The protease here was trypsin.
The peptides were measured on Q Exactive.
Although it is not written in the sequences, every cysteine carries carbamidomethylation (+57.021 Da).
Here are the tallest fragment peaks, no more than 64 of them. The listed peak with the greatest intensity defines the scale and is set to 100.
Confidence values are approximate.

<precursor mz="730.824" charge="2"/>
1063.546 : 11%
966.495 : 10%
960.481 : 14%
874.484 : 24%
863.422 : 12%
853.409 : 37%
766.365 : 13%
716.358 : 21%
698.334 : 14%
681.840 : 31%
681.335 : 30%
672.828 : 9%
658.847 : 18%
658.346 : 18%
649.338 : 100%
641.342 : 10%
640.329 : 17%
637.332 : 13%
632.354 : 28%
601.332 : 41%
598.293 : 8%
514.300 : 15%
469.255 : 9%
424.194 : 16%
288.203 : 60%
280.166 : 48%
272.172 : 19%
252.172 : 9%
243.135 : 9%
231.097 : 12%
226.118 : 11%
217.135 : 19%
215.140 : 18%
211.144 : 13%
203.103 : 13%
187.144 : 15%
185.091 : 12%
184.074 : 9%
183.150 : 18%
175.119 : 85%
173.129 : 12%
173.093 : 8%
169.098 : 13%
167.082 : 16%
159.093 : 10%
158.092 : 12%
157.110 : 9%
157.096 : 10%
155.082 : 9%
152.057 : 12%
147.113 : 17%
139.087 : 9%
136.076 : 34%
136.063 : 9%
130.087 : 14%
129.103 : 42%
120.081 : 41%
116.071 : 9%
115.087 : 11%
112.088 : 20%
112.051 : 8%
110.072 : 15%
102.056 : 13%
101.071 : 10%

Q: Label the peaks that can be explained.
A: y1 175.12; y2 288.20; y5 637.33; y6 766.37; y7 853.41; y8 966.50; y9 1063.55; b2 231.10; y1-H2O 157.11; y1-NH3 158.09; a2 203.10; prec-H3PO4²⁺ 681.84; Imm-E 102.06; Imm-R-NH3 112.09; Imm-F 120.08

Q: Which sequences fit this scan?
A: TES[Phospho]PLSEFSDLR, 90%

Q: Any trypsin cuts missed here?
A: No missed sites.

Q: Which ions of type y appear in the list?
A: y1, y2, y5, y6, y7, y8 and y9.